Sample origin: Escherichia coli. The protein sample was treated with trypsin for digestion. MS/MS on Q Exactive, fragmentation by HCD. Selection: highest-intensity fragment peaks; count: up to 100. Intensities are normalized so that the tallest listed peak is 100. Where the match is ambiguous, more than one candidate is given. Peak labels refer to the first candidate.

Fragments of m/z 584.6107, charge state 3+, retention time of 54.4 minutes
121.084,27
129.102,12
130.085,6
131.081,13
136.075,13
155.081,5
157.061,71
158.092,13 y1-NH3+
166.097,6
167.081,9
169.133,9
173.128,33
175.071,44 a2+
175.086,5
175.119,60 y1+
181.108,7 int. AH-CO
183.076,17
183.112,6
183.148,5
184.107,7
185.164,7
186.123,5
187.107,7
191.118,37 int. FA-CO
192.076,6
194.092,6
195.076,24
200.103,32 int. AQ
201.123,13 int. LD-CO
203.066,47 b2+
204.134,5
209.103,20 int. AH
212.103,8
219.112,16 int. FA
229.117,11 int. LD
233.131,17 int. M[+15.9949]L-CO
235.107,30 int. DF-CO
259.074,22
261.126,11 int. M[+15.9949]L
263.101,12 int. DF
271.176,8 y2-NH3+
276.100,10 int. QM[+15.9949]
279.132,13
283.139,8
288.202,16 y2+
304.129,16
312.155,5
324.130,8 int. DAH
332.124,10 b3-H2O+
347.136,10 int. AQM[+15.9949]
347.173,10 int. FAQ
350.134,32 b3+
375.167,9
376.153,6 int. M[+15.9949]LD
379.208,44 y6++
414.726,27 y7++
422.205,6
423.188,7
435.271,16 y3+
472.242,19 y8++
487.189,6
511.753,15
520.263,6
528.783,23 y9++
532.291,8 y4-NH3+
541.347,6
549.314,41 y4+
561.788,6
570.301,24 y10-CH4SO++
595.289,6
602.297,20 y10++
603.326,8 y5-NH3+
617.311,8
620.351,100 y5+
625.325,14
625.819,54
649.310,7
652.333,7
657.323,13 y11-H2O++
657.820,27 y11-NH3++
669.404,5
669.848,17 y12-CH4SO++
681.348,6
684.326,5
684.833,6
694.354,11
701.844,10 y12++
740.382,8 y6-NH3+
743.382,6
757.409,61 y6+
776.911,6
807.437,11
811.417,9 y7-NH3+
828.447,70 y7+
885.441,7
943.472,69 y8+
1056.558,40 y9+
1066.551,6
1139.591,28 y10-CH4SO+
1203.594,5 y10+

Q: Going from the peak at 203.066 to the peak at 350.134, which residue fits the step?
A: With a residue mass of 147.068, phenylalanine (F) matches the gap of 147.068.

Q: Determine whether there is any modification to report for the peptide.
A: Yes - oxidation on M6.

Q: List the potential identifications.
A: SDFAQM[+15.9949]LDAHANFLR
Probability: 99%

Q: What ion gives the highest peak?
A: You are looking at y5+ at m/z 620.351, which corresponds to the last 5 residues (ANFLR), charge 1+.

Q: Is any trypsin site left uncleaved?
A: No site was missed.

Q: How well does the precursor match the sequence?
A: The mass error is +0.3 ppm, as the calculated m/z is 584.6105.